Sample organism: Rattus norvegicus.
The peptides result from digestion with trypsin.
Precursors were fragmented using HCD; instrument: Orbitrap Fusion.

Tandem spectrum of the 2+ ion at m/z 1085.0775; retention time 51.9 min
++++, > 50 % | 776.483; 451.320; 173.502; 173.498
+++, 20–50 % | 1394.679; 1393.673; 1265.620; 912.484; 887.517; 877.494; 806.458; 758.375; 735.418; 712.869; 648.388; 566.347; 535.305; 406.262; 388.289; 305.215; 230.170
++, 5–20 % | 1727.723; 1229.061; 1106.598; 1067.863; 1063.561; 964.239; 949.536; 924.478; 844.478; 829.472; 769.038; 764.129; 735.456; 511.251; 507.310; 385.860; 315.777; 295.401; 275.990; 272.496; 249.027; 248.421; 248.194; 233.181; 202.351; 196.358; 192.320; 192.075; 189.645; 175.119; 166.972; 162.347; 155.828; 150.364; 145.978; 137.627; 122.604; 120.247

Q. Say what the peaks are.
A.
451.320  y1
566.347  y2
776.483  y4
1106.598  y7
406.262  b1
535.305  b2
648.388  b3
735.418  b4
806.458  b5
877.494  b6
1063.561  b8
1265.620  b10
1393.673  b11
887.517  y5-NH3
507.310  a2
305.215  tag ion
1394.679  b11+i

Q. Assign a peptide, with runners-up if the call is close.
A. (+304.21)-TELSAAADSDQPLDK(+304.21)
Conf.: secure
Alternatives: n/a

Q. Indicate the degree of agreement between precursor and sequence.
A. Expected m/z 1085.0802; deviation -2.5 ppm.